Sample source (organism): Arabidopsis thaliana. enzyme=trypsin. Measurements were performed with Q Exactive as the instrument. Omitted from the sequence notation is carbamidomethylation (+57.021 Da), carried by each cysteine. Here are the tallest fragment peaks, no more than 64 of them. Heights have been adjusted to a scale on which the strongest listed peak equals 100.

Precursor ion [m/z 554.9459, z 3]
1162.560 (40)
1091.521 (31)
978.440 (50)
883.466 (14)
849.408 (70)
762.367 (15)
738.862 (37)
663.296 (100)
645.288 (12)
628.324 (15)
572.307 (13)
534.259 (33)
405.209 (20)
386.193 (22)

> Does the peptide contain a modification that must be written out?
No reportable modification.

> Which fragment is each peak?
y3 +TER = 405.209, y4 +E = 534.259, y5 +E = 663.296, y6 +V = 762.367, y7 +S = 849.408, y8 +E = 978.440, y9 +I = 1091.521, y10 +A = 1162.560, y13(2+) +ADK = 738.862, b6 = 572.307, y5-18 = 645.288, b9-18 = 883.466

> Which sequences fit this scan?
SVADKAIESVEETER 99%